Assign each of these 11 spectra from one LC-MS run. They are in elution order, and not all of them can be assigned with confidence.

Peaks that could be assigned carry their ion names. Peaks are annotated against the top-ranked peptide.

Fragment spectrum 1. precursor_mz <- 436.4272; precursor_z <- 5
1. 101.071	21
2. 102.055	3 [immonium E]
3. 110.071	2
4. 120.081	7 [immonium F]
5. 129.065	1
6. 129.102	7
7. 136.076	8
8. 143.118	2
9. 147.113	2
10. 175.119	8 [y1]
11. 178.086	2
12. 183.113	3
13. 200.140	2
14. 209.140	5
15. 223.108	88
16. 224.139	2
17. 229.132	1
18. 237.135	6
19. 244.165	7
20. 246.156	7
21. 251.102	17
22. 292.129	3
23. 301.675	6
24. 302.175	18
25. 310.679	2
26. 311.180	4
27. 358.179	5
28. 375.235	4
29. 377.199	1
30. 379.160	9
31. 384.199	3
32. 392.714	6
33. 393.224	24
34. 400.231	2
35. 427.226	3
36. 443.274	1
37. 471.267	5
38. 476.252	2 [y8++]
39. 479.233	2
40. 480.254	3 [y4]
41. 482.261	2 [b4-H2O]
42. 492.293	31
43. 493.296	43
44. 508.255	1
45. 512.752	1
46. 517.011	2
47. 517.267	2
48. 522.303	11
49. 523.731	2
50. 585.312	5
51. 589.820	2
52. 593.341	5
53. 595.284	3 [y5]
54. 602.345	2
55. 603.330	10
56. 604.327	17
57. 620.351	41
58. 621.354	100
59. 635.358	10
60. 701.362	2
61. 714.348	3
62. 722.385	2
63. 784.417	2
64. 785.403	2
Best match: IKEENADKEGIDKLDTGFR
Match probability: 0.60
Competing matches: something else [0.40]
Observed mass: 2177.100 Da
Another precursor seems to contribute: RGSGINEAFTVR [z=3] - y3 375.235, b5 471.267, y4 522.303, b6 585.312, y5 593.341, b7 714.348, y6 722.385

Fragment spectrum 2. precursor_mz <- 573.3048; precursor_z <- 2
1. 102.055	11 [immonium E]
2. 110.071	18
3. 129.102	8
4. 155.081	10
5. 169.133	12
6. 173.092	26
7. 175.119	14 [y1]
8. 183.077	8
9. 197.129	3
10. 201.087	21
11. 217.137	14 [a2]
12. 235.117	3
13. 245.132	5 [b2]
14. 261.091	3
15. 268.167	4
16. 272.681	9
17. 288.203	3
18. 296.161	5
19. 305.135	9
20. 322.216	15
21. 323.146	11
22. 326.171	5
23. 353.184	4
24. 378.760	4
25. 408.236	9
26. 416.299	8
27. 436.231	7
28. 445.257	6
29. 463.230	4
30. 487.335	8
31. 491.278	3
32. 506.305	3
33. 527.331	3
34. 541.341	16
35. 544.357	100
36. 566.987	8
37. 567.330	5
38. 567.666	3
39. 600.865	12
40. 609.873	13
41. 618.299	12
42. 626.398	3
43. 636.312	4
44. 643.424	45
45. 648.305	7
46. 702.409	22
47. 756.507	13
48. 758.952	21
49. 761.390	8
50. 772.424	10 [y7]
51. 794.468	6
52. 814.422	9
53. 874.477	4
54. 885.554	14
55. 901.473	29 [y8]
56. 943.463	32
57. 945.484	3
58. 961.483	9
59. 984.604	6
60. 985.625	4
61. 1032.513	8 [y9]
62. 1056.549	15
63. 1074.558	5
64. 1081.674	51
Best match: IMEEVVQAAR
Match probability: 0.90
Observed mass: 1144.595 Da | Order taken from the database: E4-A9
Another precursor seems to contribute: EALGQHPVEIVGAKIR [z=3] - b2 201.087, y2 288.203, y3 416.299, y4 487.335, y5 544.357, b6 636.312, y6 643.424, y7 756.507, y8 885.554, b10 1074.558, y10 1081.674

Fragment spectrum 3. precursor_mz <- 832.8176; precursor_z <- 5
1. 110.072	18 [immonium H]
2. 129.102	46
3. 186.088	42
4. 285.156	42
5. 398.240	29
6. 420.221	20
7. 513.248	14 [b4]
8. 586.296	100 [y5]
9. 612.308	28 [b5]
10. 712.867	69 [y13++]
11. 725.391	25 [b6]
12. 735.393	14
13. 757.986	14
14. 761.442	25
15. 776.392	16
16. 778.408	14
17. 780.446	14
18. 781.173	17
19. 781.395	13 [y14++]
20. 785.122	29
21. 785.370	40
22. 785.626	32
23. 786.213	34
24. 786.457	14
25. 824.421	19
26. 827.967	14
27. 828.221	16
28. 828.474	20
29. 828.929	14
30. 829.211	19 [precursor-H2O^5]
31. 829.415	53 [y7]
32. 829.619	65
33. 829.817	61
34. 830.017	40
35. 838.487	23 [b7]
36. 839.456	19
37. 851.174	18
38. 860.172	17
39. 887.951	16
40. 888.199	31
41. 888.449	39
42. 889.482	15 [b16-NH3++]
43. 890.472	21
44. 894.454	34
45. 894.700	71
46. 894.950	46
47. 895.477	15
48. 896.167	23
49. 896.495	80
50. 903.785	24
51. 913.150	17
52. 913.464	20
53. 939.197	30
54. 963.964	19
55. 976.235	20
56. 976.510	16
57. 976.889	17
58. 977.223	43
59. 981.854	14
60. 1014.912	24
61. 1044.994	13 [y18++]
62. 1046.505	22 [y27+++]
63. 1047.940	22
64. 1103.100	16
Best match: FLDHVIIGKPTETTNKNYYSYNHPGGDRLKDPGQER
Match probability: 0.90
Observed mass: 4159.052 Da | Order taken from the database: F1-H4, G8-K9, P10-Y18, Y19-N22, P24-L29, K30-D31, P32-R36

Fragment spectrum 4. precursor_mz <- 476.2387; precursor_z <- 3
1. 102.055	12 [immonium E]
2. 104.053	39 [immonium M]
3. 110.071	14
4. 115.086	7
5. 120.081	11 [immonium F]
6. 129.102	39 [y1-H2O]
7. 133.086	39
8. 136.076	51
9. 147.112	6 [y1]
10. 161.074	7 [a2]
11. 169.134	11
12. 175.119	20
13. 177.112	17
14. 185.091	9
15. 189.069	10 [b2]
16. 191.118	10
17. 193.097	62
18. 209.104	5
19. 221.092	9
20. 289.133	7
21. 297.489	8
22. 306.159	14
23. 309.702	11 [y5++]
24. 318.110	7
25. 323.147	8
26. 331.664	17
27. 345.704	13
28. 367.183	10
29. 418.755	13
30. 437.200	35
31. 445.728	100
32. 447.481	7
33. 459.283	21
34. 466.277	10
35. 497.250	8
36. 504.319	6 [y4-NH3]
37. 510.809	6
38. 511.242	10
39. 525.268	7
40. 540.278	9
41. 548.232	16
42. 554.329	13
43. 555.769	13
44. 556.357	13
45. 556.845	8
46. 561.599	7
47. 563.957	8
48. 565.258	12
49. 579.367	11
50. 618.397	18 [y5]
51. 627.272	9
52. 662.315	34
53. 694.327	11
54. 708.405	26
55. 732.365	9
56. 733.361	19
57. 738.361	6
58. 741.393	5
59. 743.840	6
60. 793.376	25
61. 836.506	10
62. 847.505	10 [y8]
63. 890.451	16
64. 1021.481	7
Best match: MGMEMGTAPFVKK
Match probability: 0.90
Observed mass: 1425.694 Da | Order taken from the database: M1-G2, M3-M5, G6-A8, P9-K12

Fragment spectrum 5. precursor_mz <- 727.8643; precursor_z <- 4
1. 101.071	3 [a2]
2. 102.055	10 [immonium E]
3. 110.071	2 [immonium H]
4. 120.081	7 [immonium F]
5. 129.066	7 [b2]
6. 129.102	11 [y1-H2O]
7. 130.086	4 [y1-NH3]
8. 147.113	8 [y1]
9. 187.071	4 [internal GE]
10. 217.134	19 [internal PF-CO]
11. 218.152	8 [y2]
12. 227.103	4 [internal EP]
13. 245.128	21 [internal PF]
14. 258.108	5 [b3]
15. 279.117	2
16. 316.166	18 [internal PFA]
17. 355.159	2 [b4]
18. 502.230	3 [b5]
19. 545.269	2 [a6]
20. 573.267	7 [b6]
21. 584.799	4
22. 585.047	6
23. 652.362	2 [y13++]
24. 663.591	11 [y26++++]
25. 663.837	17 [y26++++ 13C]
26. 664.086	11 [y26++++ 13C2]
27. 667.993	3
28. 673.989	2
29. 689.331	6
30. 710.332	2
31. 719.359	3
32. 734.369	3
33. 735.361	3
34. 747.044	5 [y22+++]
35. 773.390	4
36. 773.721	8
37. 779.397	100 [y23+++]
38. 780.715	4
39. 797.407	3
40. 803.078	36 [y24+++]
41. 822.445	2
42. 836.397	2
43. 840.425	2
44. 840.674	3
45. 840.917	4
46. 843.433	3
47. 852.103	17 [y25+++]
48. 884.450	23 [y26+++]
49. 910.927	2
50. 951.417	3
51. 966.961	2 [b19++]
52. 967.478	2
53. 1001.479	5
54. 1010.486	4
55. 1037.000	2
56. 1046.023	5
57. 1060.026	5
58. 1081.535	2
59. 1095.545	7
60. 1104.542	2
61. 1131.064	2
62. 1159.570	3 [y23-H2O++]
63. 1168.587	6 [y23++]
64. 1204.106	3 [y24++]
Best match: AGEPFAPGANPMHGRDRNGAVASMLSVAK
Match probability: 0.90
Observed mass: 2907.428 Da | Order taken from the database: A1-G2, G8-D16, R17-G19, A20-V27

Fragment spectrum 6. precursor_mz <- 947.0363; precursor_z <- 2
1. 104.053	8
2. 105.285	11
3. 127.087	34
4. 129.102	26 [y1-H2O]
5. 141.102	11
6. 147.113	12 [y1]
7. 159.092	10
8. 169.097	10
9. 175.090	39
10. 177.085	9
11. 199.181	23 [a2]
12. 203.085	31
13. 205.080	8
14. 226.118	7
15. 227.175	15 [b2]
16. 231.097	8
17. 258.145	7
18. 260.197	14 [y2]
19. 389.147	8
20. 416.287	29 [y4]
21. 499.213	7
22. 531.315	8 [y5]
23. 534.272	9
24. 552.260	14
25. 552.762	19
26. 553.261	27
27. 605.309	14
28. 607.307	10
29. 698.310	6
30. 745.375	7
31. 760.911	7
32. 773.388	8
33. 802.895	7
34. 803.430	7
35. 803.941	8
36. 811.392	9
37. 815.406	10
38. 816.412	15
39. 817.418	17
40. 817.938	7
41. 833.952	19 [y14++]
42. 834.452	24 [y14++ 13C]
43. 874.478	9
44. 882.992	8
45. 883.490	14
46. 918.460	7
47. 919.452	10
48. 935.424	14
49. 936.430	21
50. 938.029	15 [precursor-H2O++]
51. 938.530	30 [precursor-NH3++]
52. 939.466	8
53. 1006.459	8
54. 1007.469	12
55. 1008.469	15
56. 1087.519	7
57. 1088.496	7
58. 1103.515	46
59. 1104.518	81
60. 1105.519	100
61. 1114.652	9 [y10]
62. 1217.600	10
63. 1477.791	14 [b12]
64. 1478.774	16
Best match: LIFNYQGERLKDGVLK
Match probability: 0.90
Observed mass: 1892.058 Da | Order taken from the database: F3-Q6, G7-K11, G13-V14
Another precursor seems to contribute: AMADANKIKWQTEMLPAGGTDAGAMQK [z=3] - b2 203.085, b4 389.147, y5 534.272, y6 605.309, b8 815.406, y10 935.424, y11 1006.459, y12 1103.515

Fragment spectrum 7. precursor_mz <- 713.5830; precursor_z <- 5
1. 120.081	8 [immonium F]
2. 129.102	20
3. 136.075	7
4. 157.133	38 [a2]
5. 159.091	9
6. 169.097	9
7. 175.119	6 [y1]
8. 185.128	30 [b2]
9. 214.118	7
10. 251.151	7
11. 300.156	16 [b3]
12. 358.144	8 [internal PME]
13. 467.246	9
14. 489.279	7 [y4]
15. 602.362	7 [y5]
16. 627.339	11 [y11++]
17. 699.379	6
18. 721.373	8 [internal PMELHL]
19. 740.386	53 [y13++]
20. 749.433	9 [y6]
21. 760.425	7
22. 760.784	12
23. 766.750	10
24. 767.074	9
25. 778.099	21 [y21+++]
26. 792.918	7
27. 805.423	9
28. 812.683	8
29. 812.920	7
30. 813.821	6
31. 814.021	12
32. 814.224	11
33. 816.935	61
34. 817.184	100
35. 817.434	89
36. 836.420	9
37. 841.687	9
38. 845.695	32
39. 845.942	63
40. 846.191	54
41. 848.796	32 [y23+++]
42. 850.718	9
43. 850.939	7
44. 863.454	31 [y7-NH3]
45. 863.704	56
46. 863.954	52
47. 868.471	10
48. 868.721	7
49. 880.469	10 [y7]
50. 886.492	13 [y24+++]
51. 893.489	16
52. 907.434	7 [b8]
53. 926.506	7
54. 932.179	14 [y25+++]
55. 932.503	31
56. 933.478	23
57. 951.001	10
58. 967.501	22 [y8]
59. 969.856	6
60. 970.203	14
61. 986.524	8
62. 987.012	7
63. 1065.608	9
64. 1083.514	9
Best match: IADPMELHLPDAGRVILKDPETGKSMFLNLSR
Match probability: 0.90
Observed mass: 3562.879 Da | Order taken from the database: I1-A2, P4-L7, P10-D11, A12-D19, P20-E21, T22-K24, N29-S31

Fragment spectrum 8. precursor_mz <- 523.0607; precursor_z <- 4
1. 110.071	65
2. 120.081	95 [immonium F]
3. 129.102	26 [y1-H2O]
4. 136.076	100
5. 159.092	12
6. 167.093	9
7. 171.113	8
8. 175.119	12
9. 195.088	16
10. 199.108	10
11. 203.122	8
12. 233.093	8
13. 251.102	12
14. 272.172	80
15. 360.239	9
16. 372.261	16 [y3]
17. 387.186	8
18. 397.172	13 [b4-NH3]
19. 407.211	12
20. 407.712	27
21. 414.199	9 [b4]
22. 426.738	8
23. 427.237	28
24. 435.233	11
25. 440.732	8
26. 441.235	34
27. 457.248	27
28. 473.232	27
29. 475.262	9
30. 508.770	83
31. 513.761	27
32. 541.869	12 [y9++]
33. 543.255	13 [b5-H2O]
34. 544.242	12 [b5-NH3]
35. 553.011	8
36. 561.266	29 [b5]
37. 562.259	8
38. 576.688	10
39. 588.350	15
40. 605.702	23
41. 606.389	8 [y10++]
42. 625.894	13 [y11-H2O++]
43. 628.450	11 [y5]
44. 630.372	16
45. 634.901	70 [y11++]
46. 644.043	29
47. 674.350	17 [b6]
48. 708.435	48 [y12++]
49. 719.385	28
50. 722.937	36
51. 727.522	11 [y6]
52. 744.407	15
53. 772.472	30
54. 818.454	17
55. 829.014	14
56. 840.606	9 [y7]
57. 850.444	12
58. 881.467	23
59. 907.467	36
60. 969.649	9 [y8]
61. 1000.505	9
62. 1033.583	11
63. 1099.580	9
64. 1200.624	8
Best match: QLGDFLFGELELVKKPKK
Match probability: 0.99
Observed mass: 2088.214 Da | Order taken from the database: Q1-D4, P16-K18
Another precursor seems to contribute: YDSALVGKLISKVMLDGKR [z=4] - y1 175.119, y4 475.262, y5 588.350, y6 719.385, y7 818.454, y9 1033.583

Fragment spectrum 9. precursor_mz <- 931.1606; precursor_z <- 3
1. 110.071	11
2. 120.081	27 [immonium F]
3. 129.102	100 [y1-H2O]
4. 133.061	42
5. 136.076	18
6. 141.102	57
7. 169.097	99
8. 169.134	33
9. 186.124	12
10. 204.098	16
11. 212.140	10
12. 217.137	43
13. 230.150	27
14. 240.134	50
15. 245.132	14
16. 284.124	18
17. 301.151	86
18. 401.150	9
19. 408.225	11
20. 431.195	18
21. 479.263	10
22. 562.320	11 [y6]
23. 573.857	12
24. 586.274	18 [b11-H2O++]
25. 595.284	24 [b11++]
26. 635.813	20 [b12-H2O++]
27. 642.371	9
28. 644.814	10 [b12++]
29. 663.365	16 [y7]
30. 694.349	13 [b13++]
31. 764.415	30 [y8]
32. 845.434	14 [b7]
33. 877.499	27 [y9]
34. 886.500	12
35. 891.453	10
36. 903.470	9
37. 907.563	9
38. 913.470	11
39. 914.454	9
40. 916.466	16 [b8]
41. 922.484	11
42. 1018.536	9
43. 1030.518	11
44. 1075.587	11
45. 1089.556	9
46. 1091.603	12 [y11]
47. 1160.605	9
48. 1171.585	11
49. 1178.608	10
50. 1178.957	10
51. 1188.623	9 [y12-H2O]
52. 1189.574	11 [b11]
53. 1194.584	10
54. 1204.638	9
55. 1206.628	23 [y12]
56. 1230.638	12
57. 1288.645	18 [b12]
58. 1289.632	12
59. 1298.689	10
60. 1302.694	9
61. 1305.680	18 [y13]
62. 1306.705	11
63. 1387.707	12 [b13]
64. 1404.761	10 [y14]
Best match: RIEGNFQAGDTVVVVDDVITTGGSTLK
Match probability: 0.90
Observed mass: 2790.460 Da | Order taken from the database: R1-Q7, G9-T11, D17-V18, G22-K27

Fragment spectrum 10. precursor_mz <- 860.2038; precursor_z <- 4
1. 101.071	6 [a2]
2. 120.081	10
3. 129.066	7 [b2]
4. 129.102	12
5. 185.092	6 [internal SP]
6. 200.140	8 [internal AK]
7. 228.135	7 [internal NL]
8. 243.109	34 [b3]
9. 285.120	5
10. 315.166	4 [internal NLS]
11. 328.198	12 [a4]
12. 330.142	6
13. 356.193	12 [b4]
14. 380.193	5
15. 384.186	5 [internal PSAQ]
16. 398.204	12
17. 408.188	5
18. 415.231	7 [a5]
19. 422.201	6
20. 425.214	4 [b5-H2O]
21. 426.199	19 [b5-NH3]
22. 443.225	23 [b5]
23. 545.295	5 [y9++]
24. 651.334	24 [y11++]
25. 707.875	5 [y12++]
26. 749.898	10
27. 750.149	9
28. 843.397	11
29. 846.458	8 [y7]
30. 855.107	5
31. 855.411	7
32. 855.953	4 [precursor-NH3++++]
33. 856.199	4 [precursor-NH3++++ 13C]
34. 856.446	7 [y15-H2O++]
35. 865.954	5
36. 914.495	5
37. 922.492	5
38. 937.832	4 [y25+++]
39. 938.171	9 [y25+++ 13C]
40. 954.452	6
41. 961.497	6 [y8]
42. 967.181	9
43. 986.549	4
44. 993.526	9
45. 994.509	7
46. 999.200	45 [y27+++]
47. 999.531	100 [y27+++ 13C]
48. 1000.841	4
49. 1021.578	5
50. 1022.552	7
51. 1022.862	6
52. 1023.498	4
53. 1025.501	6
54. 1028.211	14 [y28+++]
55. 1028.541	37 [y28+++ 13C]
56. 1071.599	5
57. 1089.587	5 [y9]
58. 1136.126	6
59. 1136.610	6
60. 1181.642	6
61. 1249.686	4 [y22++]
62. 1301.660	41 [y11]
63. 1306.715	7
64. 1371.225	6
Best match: GANLSPSAQNDLEVAKIMALIPDKDWNGVKSR
Match probability: 0.90
Observed mass: 3436.786 Da | Order taken from the database: G1-A2, P6-S7, A8-N10, D11-L20, P22-D23, W26-R32

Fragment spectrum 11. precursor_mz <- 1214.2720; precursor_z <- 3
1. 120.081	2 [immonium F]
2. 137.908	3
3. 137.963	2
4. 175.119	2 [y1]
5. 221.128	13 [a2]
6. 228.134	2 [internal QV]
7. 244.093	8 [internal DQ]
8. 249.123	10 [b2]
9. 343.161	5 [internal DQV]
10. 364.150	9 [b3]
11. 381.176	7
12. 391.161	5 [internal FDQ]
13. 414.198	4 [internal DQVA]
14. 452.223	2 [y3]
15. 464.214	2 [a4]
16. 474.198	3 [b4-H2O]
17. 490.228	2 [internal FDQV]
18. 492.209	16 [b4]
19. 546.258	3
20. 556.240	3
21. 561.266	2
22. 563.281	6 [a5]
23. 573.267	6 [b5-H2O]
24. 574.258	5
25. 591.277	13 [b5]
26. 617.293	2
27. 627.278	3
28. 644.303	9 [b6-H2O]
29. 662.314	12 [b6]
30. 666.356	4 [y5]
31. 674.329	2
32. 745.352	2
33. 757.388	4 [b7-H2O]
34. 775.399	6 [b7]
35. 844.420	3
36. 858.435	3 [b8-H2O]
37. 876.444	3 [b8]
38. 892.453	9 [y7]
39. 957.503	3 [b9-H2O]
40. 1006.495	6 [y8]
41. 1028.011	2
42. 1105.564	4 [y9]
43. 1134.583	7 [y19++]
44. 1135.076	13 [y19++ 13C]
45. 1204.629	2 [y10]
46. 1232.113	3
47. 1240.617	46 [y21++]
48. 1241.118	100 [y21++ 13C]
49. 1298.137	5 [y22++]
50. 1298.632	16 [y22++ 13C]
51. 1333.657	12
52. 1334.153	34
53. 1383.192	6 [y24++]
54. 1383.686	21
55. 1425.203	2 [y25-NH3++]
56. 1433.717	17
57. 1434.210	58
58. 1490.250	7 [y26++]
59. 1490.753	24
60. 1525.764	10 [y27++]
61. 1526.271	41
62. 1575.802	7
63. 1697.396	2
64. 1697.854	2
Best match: TFDQVAITVADPDTIRSWSFGEVVNPETINYR
Match probability: 0.99
Observed mass: 3639.794 Da | Order taken from the database: T1-F2, V9-A10, P12-D13, T14-E22, P26-E27, T28-I29, N30-Y31

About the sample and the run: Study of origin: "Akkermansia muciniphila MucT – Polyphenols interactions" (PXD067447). This one is from Akkermansia muciniphila ATCC BAA-835. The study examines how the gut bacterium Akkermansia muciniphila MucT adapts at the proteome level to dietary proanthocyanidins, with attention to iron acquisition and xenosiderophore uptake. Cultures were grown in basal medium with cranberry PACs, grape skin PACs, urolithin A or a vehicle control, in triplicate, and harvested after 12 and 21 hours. Cell pellets lysed by sonication in Tris buffer, proteins reduced, alkylated and trypsin digested; peptides analysed by nanoLC-MS/MS on an nLC1000 with an Orbitrap Exploris 480. Sample conditions: strain: MucT (ATCC BAA-835); material: cells; medium: basal medium; treatment: vehicle control; time: 12 h. The digesting enzyme was trypsin. Precursors were fragmented using HCD; instrument: Orbitrap Exploris 480.